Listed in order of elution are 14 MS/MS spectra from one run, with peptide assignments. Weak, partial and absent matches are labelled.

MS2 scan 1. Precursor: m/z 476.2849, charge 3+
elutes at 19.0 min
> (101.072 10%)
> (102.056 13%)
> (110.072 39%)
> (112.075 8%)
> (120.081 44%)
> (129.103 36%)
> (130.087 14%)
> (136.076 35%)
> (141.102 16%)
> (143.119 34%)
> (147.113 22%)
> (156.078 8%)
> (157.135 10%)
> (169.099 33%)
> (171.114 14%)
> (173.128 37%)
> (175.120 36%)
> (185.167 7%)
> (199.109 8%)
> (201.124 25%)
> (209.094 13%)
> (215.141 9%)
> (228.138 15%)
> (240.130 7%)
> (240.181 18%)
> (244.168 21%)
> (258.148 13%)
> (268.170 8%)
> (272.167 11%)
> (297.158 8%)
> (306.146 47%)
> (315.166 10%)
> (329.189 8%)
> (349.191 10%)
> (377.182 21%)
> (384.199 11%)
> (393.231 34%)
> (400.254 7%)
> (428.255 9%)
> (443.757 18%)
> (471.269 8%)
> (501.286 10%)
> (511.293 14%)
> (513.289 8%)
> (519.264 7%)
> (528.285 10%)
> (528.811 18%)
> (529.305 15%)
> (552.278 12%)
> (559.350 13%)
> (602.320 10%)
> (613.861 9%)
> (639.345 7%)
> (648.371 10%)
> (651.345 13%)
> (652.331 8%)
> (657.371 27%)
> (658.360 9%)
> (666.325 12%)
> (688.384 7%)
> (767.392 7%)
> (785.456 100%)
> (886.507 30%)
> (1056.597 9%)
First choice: ISGLGLTPEQK[Dimethyl]QK
Estimated probability: 85%
Not ruled out: something unlisted - 15%
Modified residues: dimethylation on K11 | From protein: Apoptosis-inducing factor 1, mitochondrial (AIFM1, O95831) | Species: Homo sapiens
Ion assignments: imm Q = 101.072, imm E = 102.056, y1-H2O+ = 129.103, y1-NH3+ = 130.087, y1+ = 147.113, a2+ = 173.128, b2+ = 201.124, b3-H2O+ = 240.130, b3+ = 258.148, int SGLG = 315.166, y6++ = 393.231, a5+ = 400.254, b5+ = 428.255, y7++ = 443.757, int PEQK[Dimethyl] = 511.293, y9++ = 528.811, y4+ = 559.350, y11++ = 613.861, int PEQK[Dimethyl]Q = 639.345, y12-H2O++ = 648.371, y12++ = 657.371, y6+ = 785.456, y7+ = 886.507, y9+ = 1056.597

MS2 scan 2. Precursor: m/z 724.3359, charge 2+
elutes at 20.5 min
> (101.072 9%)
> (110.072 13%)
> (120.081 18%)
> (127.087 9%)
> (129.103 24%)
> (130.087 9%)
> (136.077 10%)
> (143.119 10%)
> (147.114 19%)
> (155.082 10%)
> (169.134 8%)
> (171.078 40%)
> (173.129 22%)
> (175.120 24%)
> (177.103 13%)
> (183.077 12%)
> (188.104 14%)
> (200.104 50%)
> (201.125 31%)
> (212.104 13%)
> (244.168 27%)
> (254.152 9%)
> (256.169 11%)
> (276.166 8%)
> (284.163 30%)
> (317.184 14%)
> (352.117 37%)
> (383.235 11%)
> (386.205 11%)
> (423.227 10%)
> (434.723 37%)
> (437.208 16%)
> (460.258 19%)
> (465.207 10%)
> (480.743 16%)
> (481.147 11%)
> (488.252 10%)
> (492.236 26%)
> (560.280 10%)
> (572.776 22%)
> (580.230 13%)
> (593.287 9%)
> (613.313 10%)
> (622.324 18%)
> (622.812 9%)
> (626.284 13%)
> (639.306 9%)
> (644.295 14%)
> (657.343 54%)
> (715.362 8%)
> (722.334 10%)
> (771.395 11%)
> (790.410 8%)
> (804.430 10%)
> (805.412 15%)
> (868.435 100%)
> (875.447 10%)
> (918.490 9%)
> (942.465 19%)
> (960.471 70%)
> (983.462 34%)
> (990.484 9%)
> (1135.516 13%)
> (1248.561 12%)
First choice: VTC[Trioxidation]LDPNPHFEK
Estimated probability: 90%
Not ruled out: n/a
Modified residues: trioxidation on C3 | From protein: Thiol S-methyltransferase TMT1B (TMT1B, Q6UX53) | Species: Homo sapiens
Ion assignments: imm H = 110.072, imm F = 120.081, y1-H2O+ = 129.103, y1-NH3+ = 130.087, y1+ = 147.114, a2+ = 173.129, b2+ = 201.125, b3+ = 352.117, y3+ = 423.227, y7++ = 434.723, a4+ = 437.208, b4+ = 465.207, y8++ = 492.236, y4+ = 560.280, b5+ = 580.230, int PNPHF = 593.287, y5+ = 657.343, int PNPHFE = 722.334, y6+ = 771.395, y7+ = 868.435, y8+ = 983.462

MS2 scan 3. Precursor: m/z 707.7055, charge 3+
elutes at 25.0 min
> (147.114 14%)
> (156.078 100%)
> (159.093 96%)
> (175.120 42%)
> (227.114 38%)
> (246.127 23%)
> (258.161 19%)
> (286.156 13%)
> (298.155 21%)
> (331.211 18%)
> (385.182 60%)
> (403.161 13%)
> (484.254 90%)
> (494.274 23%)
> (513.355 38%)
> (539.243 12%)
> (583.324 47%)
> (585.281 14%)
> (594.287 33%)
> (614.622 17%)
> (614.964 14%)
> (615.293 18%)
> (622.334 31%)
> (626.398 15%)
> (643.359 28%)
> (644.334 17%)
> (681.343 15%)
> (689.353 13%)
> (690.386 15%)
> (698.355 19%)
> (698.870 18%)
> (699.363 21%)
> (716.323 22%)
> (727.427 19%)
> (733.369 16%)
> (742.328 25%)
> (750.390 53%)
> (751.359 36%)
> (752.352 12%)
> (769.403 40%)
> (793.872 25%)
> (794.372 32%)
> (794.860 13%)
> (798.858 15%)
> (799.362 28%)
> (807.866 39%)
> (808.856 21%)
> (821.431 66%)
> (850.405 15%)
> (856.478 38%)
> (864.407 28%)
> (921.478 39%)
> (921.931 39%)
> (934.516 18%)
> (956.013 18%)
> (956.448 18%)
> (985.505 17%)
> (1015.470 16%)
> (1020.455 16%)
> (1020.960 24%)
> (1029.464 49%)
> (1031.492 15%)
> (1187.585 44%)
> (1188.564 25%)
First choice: LAK[Dimethyl]VDATEESDLAQQYGVR
Estimated probability: 80%
Not ruled out: something unlisted - 20%
Ion assignments: y1+ = 175.120, y3+ = 331.211, b9-H2O++ = 484.254, y4+ = 494.274, b11-H2O++ = 585.281, b11++ = 594.287, y5+ = 622.334, b6+ = 626.398, b7+ = 727.427, y6-NH3+ = 733.369, y6+ = 750.390, y7+ = 821.431, b8+ = 856.478, y8+ = 934.516, b11+ = 1187.585

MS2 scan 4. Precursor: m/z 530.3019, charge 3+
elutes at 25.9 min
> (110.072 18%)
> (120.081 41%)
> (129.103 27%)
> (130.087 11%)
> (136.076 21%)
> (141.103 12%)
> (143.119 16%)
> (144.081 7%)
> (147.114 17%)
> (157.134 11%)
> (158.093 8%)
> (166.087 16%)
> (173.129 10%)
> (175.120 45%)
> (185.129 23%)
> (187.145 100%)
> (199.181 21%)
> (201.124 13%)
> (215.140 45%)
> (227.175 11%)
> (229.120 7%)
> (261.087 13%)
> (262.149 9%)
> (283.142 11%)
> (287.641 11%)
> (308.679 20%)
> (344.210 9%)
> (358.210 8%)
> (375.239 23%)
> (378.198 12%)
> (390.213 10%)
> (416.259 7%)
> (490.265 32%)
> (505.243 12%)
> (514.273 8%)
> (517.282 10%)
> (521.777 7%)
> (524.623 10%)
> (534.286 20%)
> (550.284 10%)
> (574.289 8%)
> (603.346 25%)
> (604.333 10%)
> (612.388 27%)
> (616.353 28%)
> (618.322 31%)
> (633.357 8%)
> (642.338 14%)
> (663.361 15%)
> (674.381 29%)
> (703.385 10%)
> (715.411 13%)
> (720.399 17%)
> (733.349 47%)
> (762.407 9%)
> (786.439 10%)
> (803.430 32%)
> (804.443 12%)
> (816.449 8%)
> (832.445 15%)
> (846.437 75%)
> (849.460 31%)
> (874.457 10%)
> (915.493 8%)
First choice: VNK[Dimethyl]VM[Oxidation]VAEALDISR
Estimated probability: 85%
Not ruled out: something unlisted - 15%
Modified residues: dimethylation on K3 and oxidation on M5 | From protein: Succinate--CoA ligase [GDP-forming] subunit beta, mitochondrial (SUCLG2, Q96I99) | Species: Homo sapiens
Ion assignments: y1-NH3+ = 158.093, y1+ = 175.120, y2+ = 262.149, b5++ = 308.679, b6++ = 358.210, y3+ = 375.239, y4+ = 490.265, int NK[Dimethyl]VM[Oxidation] = 517.282, p-NH3+++ = 524.623, y5+ = 603.346, b5+ = 616.353, y6+ = 674.381, b6+ = 715.411, b7+ = 786.439, y7+ = 803.430, y8+ = 874.457, b8+ = 915.493

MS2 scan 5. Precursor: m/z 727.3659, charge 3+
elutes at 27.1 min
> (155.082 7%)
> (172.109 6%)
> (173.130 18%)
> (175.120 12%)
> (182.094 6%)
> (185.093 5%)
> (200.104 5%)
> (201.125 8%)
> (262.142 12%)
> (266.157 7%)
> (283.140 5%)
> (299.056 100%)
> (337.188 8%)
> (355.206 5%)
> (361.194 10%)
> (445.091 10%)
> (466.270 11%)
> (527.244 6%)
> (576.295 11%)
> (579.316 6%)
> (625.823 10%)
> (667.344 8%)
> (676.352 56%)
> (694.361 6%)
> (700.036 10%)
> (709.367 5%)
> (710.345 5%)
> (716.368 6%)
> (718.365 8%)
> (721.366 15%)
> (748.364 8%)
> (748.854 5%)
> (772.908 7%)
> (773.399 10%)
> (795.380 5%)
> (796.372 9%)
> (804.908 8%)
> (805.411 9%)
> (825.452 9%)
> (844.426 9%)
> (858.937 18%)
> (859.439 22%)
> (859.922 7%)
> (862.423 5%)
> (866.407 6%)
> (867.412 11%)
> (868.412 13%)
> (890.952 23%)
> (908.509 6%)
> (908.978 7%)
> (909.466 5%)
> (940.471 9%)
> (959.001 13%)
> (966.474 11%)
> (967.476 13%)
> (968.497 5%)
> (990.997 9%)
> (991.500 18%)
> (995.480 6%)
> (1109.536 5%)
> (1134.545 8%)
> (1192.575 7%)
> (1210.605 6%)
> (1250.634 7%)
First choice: unassigned

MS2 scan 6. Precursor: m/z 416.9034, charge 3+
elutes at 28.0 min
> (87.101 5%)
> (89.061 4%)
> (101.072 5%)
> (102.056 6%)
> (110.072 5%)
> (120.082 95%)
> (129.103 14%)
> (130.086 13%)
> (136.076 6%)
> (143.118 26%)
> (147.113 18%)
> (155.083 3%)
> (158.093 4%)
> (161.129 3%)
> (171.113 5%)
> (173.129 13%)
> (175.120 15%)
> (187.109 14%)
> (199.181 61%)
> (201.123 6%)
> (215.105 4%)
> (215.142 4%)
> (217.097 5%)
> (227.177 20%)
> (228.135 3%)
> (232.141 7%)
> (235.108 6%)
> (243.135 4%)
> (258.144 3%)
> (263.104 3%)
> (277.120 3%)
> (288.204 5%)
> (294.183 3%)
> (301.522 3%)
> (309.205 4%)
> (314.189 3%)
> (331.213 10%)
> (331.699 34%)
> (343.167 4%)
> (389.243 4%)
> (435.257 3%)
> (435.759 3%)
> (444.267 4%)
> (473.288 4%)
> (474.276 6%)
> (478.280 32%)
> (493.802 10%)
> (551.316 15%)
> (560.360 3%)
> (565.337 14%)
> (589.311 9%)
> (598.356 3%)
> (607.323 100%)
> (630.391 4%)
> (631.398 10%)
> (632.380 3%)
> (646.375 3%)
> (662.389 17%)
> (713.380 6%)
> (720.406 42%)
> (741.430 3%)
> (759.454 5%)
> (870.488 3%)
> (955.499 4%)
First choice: FDVQLK[Methyl]DLEK
Estimated probability: 55%
Not ruled out: FDVQLKD[Methyl]LEK - 15%; something unlisted - 30%
Ion assignments for the leading candidate: imm Q = 101.072, imm E = 102.056, imm F = 120.082, y1-H2O+ = 129.103, y1-NH3+ = 130.086, y1+ = 147.113, a2+ = 235.108, y2-H2O+ = 258.144, b2+ = 263.104, y3+ = 389.243, y7-H2O++ = 435.257, y7-NH3++ = 435.759, y7++ = 444.267, y8++ = 493.802, y9++ = 551.316, y5+ = 646.375, y6+ = 759.454, y7-NH3+ = 870.488

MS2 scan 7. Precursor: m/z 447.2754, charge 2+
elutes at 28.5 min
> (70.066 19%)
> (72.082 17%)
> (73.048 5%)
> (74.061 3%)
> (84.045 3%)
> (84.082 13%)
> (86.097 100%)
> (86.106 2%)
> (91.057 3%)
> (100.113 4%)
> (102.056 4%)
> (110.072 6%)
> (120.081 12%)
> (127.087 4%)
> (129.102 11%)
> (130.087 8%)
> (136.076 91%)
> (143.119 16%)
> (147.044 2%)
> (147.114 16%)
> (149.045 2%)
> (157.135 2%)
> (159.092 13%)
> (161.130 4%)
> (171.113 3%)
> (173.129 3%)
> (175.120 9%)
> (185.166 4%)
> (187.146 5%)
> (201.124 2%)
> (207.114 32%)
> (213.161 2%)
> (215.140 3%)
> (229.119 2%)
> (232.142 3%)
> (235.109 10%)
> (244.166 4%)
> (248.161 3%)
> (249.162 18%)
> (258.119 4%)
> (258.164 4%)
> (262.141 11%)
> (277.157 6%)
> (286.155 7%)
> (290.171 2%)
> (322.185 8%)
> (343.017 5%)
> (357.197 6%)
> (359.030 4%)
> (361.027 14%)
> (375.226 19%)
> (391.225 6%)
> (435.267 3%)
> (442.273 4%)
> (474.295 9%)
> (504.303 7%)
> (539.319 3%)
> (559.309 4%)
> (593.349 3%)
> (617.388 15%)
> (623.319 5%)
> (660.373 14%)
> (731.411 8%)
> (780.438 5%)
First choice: LYLLTE[Methyl]K
Estimated probability: 75%
Not ruled out: something unlisted - 25%
Ion assignments: imm T = 74.061, imm K-NH3 = 84.082, imm L/I = 86.097, y1-H2O+ = 129.102, y1-NH3+ = 130.087, imm Y = 136.076, y1+ = 147.114, int LT-CO = 187.146, int LT = 215.140, a2+ = 249.162, b2+ = 277.157, y2+ = 290.171, y3+ = 391.225, y4+ = 504.303, y5+ = 617.388, y6+ = 780.438

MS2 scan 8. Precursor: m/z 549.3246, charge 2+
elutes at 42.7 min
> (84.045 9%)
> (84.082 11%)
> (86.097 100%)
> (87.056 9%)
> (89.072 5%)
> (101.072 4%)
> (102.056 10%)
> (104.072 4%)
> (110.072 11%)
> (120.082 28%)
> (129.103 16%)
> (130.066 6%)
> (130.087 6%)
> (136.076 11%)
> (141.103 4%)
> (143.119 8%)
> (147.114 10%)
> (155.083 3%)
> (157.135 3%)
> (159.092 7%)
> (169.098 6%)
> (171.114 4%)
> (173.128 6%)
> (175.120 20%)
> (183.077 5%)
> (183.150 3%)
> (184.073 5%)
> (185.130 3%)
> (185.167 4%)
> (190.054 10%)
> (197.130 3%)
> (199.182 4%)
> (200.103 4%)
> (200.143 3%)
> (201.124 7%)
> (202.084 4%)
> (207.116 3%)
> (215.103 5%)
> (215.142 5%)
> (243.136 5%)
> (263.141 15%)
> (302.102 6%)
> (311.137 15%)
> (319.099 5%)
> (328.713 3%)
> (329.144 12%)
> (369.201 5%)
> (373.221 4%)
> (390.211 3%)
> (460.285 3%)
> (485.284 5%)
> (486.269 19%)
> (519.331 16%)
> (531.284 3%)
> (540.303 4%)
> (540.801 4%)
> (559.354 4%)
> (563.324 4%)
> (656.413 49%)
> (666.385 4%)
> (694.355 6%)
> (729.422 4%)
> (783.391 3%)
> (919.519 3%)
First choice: [Formyl]-VSNIPVTAIR
Estimated probability: 85%
Not ruled out: something unlisted - 15%
Modified residues: formylation on the N-terminus | From protein: Dimethylglycine dehydrogenase, mitochondrial (DMGDH, Q9UI17) | Species: Homo sapiens
Ion assignments: imm L/I = 86.097, imm N = 87.056, y1+ = 175.120, b2+ = 215.103, b3-H2O+ = 311.137, y6++ = 328.713, b3+ = 329.144, y4+ = 460.285, p-NH3++ = 540.801, y5+ = 559.354, y6+ = 656.413

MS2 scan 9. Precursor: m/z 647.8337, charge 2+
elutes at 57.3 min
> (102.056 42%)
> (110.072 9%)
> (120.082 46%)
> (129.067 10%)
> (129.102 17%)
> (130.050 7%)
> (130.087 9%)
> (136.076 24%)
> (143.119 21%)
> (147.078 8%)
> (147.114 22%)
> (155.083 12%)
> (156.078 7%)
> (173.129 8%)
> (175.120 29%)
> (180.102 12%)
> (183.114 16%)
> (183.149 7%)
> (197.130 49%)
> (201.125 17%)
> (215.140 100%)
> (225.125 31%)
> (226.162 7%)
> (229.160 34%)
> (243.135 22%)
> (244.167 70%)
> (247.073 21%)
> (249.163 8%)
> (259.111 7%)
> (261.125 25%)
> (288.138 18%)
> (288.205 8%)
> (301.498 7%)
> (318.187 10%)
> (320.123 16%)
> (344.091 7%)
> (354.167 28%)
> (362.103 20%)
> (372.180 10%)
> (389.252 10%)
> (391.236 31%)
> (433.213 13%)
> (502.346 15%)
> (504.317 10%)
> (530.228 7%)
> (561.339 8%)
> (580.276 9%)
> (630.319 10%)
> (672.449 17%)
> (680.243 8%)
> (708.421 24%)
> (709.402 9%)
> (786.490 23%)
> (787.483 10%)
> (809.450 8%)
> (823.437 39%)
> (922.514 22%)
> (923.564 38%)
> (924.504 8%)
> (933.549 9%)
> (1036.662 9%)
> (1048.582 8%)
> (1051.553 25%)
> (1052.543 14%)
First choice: [Formyl]-AM[Oxidation]DFNGILTIR
Estimated probability: 85%
Not ruled out: something unlisted - 15%
Modified residues: formylation on the N-terminus and oxidation on M2 | From protein: Basement membrane-specific heparan sulfate proteoglycan core protein (HSPG2, P98160) | Species: Homo sapiens
Ion assignments: imm F = 120.082, y1+ = 175.120, b2+ = 247.073, y2+ = 288.205, b3-H2O+ = 344.091, b3+ = 362.103, y3+ = 389.252, y6+ = 672.449, b6+ = 680.243, y7+ = 786.490, y8+ = 933.549, y9+ = 1048.582

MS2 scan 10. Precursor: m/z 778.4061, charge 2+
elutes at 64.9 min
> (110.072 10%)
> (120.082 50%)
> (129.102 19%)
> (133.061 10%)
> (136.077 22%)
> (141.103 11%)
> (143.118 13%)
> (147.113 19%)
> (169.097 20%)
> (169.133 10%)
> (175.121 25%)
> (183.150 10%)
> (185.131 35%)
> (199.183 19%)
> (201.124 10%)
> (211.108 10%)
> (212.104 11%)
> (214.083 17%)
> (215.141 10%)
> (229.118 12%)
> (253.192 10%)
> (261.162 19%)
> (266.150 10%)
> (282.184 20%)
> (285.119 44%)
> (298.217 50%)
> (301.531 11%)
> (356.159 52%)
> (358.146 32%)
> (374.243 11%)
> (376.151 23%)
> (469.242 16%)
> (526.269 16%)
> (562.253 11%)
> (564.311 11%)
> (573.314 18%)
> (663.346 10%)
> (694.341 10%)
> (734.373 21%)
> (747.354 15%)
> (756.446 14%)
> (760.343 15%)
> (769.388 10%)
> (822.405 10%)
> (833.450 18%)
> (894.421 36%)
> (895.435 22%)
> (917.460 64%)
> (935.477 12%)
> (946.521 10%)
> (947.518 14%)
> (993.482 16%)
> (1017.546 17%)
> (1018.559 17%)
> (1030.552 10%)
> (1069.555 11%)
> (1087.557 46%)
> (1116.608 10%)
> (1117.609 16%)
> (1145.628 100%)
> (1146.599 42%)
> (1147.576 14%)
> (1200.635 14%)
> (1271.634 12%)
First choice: [Formyl]-QGAAIGIPYFTAYR
Estimated probability: 90%
Not ruled out: n/a
Modified residues: formylation on the N-terminus | From protein: Quinone oxidoreductase (CRYZ, Q08257) | Species: Homo sapiens
Ion assignments: imm F = 120.082, imm Y = 136.077, y1+ = 175.121, b2+ = 214.083, b3+ = 285.119, b4+ = 356.159, b5+ = 469.242, b6+ = 526.269, y12-NH3++ = 663.346, p-H2O++ = 769.388, y7+ = 917.460, y8+ = 1030.552, y9-H2O+ = 1069.555, y9+ = 1087.557, b11+ = 1147.576, y10+ = 1200.635

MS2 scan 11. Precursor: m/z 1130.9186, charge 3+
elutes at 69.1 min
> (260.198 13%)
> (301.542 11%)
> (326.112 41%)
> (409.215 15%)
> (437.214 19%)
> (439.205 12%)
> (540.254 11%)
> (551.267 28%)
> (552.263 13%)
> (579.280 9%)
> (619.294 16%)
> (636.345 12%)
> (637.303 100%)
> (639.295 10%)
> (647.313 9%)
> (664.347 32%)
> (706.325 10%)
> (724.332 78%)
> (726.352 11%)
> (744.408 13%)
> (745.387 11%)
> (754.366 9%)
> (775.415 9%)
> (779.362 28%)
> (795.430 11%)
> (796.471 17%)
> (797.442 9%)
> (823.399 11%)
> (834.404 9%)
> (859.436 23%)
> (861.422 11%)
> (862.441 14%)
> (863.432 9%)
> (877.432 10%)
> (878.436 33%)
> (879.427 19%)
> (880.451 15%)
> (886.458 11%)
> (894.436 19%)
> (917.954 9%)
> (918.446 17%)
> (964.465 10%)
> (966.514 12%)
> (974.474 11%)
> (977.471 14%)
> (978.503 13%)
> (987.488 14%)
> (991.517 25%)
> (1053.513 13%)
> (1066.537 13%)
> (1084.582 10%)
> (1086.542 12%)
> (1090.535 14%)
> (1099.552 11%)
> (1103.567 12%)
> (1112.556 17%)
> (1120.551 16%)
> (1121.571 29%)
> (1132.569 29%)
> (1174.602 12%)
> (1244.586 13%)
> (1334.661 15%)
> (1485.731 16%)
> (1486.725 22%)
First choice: LKPPFPADVGVFGC[Carbamidomethyl]PTTVANVETVAVSPTIC[Trioxidation]R
Estimated probability: 40%
Not ruled out: something unlisted - 60%
Ion assignments: y2+ = 326.112, y3+ = 439.205, y4+ = 540.254, y5-H2O+ = 619.294, y5+ = 637.303, y6-H2O+ = 706.325, y6+ = 724.332, y14++ = 754.366, y7+ = 823.399, y8+ = 894.436, y20-NH3++ = 1053.513, b21++ = 1084.582, b14+ = 1485.731, b14+ 13C = 1486.725

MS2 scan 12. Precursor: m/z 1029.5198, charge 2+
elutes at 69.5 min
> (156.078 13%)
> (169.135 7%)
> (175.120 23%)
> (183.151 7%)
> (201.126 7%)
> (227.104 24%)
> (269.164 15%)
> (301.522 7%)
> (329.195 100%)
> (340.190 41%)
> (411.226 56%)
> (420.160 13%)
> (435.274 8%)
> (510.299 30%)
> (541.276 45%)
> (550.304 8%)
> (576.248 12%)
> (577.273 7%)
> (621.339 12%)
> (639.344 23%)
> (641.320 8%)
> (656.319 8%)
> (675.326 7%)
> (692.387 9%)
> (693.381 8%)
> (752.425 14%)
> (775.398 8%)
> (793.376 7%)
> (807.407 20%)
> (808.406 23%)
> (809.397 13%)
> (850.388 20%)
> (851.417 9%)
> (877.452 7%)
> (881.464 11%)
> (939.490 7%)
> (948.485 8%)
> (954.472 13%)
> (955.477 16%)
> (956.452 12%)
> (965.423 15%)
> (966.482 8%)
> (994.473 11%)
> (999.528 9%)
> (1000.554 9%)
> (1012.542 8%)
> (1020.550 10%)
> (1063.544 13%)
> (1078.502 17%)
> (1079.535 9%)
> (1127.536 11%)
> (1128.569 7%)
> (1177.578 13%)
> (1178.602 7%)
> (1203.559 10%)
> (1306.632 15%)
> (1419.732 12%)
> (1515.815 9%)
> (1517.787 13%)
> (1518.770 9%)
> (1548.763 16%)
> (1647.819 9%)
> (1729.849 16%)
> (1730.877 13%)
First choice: [Formyl]-TPLAVELEVLDGHDPDPGR
Estimated probability: 90%
Not ruled out: n/a
Modified residues: formylation on the N-terminus
Ion assignments: y1+ = 175.120, b2+ = 227.104, y3+ = 329.195, b3+ = 340.190, b4+ = 411.226, b5+ = 510.299, y5+ = 541.276, b6-H2O+ = 621.339, b6+ = 639.344, b7+ = 752.425, y7+ = 793.376, y8+ = 850.388, y16-NH3++ = 851.417, b8+ = 881.464, y9+ = 965.423, y10+ = 1078.502, y11+ = 1177.578, y12+ = 1306.632, b14+ = 1517.787, y14+ = 1548.763, y15+ = 1647.819, b16+ = 1729.849

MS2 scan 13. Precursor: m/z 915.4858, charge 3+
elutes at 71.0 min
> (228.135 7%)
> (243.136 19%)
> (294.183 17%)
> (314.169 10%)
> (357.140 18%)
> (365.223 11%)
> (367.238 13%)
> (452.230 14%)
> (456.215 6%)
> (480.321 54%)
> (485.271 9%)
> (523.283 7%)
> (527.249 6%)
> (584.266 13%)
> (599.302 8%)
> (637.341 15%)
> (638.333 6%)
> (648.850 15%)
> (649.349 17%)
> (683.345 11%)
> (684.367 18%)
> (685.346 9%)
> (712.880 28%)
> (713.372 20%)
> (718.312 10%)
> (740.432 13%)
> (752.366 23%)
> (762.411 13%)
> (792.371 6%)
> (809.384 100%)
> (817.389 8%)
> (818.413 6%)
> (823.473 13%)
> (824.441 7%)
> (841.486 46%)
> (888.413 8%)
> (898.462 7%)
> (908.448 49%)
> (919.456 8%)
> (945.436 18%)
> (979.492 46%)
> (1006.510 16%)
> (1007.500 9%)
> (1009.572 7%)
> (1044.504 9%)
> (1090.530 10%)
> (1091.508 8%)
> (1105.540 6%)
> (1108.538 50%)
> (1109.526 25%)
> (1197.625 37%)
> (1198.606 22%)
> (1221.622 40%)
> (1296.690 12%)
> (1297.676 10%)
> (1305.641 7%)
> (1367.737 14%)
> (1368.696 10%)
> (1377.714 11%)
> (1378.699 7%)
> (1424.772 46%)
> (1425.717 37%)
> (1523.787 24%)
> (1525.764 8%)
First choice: [Formyl]-KPLLPYTPGSDVAGVIEAVGDNASAFK
Estimated probability: 70%
Not ruled out: something unlisted - 30%
Ion assignments: int VAG = 228.135, int IE = 243.136, y2+ = 294.183, int PGSD = 357.140, y3+ = 365.223, b3+ = 367.238, int PGSDV = 456.215, b4+ = 480.321, y5+ = 523.283, int PGSDVA = 527.249, y6+ = 637.341, b12++ = 648.850, b12++ 13C = 649.349, b13++ = 684.367, b14++ = 712.880, b6+ = 740.432, y7+ = 752.366, b15++ = 762.411, y8-NH3+ = 792.371, y8+ = 809.384, b7-H2O+ = 823.473, b7+ = 841.486, y9+ = 908.448, y10+ = 979.492, y11-H2O+ = 1090.530, y11-NH3+ = 1091.508, y11+ = 1108.538, b11+ = 1197.625, y12+ = 1221.622, b12+ = 1296.690, b13+ = 1367.737, y14+ = 1377.714, b14+ = 1424.772

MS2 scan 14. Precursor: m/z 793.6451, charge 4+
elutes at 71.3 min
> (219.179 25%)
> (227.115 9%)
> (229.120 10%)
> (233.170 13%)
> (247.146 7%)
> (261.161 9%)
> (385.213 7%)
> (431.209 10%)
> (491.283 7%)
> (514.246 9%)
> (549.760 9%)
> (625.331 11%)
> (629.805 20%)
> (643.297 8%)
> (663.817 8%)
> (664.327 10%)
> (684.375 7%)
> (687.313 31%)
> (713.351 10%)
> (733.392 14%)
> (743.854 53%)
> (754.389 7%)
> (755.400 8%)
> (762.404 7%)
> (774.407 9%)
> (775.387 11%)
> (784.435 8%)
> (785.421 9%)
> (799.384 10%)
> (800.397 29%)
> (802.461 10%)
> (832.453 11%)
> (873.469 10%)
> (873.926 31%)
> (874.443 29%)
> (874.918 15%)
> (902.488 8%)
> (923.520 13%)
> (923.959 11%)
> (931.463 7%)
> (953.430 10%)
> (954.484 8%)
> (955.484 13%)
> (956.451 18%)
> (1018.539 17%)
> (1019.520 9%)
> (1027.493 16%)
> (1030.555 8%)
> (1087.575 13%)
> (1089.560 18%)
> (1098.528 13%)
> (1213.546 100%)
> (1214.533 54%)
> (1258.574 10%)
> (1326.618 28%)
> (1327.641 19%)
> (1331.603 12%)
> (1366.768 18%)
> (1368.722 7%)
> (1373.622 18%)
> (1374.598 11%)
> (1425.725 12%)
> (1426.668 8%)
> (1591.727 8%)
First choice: YPPPAVESDAADIVFLIDSSEGVRPDGFAH
Estimated probability: 90%
Not ruled out: PYPPAVESDAADIVFLIDSSEGVRPDGFAH - 5%
Modified residues: none | From protein: Collagen alpha-3(VI) chain (COL6A3, P12111) | Species: Homo sapiens
Ion assignments for the leading candidate: y2+ = 227.115, int VE = 229.120, int VF = 247.146, int FL = 261.161, y4+ = 431.209, b6+ = 625.331, y12++ = 629.805, y6+ = 643.297, y13++ = 687.313, y14++ = 743.854, b7+ = 754.389, y7+ = 799.384, y15++ = 800.397, y16++ = 873.926, y9+ = 955.484, b9+ = 956.451, b10+ = 1027.493, b11+ = 1098.528, b12+ = 1213.546, y12+ = 1258.574, b13+ = 1326.618, y13+ = 1373.622, b14+ = 1425.725

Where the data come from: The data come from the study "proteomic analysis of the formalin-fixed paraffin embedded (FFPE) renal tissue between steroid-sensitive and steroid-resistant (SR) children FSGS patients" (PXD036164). Species: Homo sapiens. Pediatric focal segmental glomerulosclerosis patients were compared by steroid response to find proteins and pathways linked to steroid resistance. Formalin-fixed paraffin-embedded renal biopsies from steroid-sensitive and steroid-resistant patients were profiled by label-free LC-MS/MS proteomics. FFPE sections deparaffinized (xylene, ethanol series), lysed/reduced/alkylated at 99°C, trypsin digested, C18 desalted; EASY-nLC 1200 C18 75 min gradient on Q Exactive HF-X, DDA, HCD. Sample details: material: kidney biopsy, formalin-fixed paraffin-embedded; clinical group: focal segmental glomerulosclerosis (children). The peptides come from proteins digested with trypsin. The data were collected using HCD fragmentation.